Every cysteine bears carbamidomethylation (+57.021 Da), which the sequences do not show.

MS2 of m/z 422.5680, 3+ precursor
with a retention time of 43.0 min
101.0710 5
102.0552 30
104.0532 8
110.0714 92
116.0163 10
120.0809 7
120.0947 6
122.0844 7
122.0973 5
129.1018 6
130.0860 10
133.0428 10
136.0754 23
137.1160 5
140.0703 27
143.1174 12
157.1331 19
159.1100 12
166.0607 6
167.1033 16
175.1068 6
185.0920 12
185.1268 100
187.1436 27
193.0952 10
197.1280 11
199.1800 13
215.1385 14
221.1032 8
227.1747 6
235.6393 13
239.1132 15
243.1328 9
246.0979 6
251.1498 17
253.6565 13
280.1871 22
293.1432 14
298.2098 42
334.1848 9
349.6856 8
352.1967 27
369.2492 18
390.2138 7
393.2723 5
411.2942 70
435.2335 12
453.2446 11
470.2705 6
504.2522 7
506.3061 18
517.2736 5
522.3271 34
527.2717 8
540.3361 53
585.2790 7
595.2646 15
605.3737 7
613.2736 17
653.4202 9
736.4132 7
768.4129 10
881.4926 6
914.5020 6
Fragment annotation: 185.13 [y1]; 298.21 [y2]; 411.29 [y3]; 540.34 [y4]; 653.42 [y5]; 914.50 [y7]; 215.14 [b2]; 352.20 [b3]; 453.24 [b4]; 613.27 [b5]; 522.33 [y4-18]; 517.27 [y8-18^2+]; 197.13 [b2-18]; 334.18 [b3-18]; 435.23 [b4-18]; 595.26 [b5-18]; 187.14 [a2]; 585.28 [a5]; 199.18 [internal-LL-28]; 221.10 [internal-HT-18]; 227.17 [internal-LL]; 239.11 [internal-HT]; 243.13 [internal-LE]; 251.15 [internal-LH]; 102.06 [imm(E)]; 110.07 [imm(H)]; 133.04 [imm(C(cam))]
Proposed sequence: TLHTCLELLR[+10.0083]
Confidence in the match: almost certain, 99%
Next best: none
PTMs: a heavy SILAC label on R10; Chemical formula: C48[13C]6H94N12[15N]4O16S; Calculated mass: 1264.6837 Da; Precursor error: -1.2 ppm; Bonds covered: 8 of 9; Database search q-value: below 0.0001; Measured neutral mass: 1264.682 Da; Order taken from the database: T1-L2

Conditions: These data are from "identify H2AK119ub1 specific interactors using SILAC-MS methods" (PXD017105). The specimen is from Homo sapiens. Sample conditions: strain: HEK293T; material: nuclear extract pull-down; extract: mononucleosome pull-down, in-gel digest; bait: H2AK119ub1 mononucleosome and unmodified H2A mononucleosome mixed. Enzyme: trypsin. Instrument: Q Exactive, HCD.